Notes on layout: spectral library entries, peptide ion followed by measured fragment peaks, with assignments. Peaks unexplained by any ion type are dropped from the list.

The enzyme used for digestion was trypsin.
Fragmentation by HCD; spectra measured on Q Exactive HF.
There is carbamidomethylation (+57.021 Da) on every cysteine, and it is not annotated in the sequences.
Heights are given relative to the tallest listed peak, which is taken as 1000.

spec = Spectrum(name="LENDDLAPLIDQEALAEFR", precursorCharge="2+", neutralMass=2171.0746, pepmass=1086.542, peakList=[(120.081,103,"F immonium"),(157.134,29,"LA-CO internal"),(175.119,107,"y1"),(183.149,57,"PL-CO internal"),(185.129,39,"LA internal"),(201.123,51,"DL-CO internal"),(211.144,59,"PL internal"),(215.139,46,"a2"),(216.098,41,"EN-CO internal"),(229.119,62,"DL internal"),(230.077,35,"ND internal"),(244.093,83,"EN internal"),(300.155,43,"DLA internal"),(322.188,82,"y2"),(359.119,106,"END internal"),(451.232,32,"y3"),(472.203,59,"b4"),(474.146,66,"ENDD internal"),(522.266,66,"y4"),(569.215,37,"b5-H2O"),(570.203,63,"b5-NH3"),(587.228,93,"b5"),(635.354,37,"y5"),(700.311,35,"b6"),(706.394,58,"y6"),(754.322,42,"b7-NH3"),(771.352,52,"b7"),(835.429,33,"y7"),(963.490,148,"y8"),(1078.516,162,"y9"),(1191.606,88,"y10"),(1304.681,48,"y11"),(1384.710,30,"y12-NH3"),(1401.739,1000,"y12"),(1472.776,253,"y13"),(1585.861,60,"y14"),(1700.896,37,"y15")])
Certainty: confident, 99%